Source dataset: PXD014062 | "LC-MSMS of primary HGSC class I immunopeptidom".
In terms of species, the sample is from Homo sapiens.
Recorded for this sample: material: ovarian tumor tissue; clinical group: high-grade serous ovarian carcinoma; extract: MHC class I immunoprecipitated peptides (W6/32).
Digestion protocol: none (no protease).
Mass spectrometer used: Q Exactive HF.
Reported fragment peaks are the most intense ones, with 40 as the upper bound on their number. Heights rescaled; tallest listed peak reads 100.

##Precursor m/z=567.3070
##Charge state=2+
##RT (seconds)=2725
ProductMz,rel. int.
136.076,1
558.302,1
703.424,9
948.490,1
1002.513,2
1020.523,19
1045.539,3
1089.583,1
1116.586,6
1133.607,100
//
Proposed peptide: APFDRRATSL
Confidence in the match: 60%
Fragment annotation:
mz,ion
703.424,y6
1002.513,b9
948.490,y8-NH3
1045.539,y9-NH3
558.302,prec-H2O^2+
1133.607,prec